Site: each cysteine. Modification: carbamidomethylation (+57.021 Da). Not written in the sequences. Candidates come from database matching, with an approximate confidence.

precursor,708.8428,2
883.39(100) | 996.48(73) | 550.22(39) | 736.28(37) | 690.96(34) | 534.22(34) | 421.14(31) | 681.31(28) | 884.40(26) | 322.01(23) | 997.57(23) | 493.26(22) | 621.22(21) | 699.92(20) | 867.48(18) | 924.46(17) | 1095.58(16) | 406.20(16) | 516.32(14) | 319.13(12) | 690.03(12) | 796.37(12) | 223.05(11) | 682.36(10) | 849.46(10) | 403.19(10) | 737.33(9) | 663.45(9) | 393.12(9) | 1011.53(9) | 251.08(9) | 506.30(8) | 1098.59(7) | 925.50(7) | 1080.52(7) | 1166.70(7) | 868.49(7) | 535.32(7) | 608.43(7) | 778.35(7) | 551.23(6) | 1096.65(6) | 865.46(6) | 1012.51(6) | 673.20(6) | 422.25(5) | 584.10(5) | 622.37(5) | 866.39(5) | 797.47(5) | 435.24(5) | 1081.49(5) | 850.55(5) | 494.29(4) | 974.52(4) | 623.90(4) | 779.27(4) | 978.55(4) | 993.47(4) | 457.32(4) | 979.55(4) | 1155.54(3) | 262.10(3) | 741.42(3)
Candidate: SYAVIFDAGSSGSR
Certainty: 99%
Other contenders: none close
Elemental formula: C61H93N17O22
Share of listed intensity explained: 89%
Cleavages seen: 11 of 13
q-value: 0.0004
Measured neutral mass: 1415.671 Da
Assigned peaks:
  223.05 a2
  251.08 b2
  262.10 y2
  319.13 y3
  322.01 b3
  393.12 a4
  403.19 b4-H2O
  406.20 y4
  421.14 b4
  422.25 b4 13C
  493.26 y5
  494.29 y5 13C
  506.30 a5
  516.32 b5-H2O
  534.22 b5
  535.32 b5 13C
  550.22 y6
  551.23 y6 13C
  621.22 y7
  622.37 y7 13C
  663.45 b6-H2O
  681.31 b6
  682.36 b6 13C
  699.92 prec-H2O 2+
  736.28 y8
  737.33 y8 13C
  778.35 b7-H2O
  779.27 b7-H2O 13C
  796.37 b7
  797.47 b7 13C
  849.46 b8-H2O
  850.55 b8-H2O 13C
  865.46 y9-H2O
  867.48 b8
  868.49 b8 13C
  883.39 y9
  884.40 y9 13C
  924.46 b9
  925.50 b9 13C
  978.55 y10-H2O
  993.47 b10-H2O
  996.48 y10
  997.57 y10 13C
  1011.53 b10
  1012.51 b10 13C
  1080.52 b11-H2O
  1095.58 y11
  1096.65 y11 13C
  1098.59 b11
  1155.54 b12
  1166.70 y12

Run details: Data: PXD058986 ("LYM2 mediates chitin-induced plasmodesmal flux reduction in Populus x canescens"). The sample derives from Populus tremula x Populus alba. Sample conditions: strain: INRA 717-1B4; material: leaf; extract: chitin bead affinity pull-down, SDS-PAGE gel slice in-gel tryptic digest. The protease here was trypsin. Mass spectrometer: LTQ Orbitrap Velos. Fragment masses are of low resolution, good to about 0.5 m/z.